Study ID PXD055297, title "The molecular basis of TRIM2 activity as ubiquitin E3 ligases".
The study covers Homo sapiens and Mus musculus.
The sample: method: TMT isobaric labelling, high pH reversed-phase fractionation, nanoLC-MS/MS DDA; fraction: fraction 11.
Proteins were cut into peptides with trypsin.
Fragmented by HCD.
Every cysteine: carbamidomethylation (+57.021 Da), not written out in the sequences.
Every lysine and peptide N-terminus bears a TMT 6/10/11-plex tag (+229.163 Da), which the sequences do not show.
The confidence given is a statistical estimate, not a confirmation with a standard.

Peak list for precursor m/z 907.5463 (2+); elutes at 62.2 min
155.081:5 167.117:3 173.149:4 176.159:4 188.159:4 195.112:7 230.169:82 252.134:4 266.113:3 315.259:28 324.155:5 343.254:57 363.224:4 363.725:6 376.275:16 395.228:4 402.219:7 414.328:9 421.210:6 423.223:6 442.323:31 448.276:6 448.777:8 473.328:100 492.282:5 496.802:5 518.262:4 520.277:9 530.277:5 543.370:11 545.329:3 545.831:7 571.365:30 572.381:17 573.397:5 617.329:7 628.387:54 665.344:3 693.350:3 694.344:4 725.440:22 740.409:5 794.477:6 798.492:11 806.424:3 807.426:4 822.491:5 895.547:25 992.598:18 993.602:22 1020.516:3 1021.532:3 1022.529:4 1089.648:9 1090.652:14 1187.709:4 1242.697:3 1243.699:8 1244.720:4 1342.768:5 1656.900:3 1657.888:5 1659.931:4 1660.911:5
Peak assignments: 376.275 y1, 473.328 y2, 798.492 y5, 895.547 y6, 448.276 y6++, 992.598 y7, 496.802 y7++, 1089.648 y8, 545.329 y8++, 343.254 b1, 442.323 b2, 571.365 b3, 628.387 b4, 725.440 b5, 822.491 b6, 1242.697 b10, 315.259 a1, 414.328 a2, 543.370 a3, 155.081 internal GP, 167.117 internal PP-CO, 195.112 internal PP, 252.134 internal GPP, 324.155 internal PPE, 421.210 internal PPPE, 423.223 internal PPEV, 518.262 internal PPPPE, 520.277 internal PPPEV, 617.329 internal PPPPEV, 230.169 tag ion, 993.602 y7 isotope
Proposed peptide: LVEGPPPPPEVPK
Posterior probability: 0.99
Next best: none
Modifications: only the fixed ones | Elemental formula: C80[13C]8H142N16[15N]2O22 | Monoisotopic mass: 1813.0755 Da | Mass error: +1.4 ppm | Matched intensity: 77% | Bonds covered: 11 of 12 | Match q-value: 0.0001 | Taxon: Mus musculus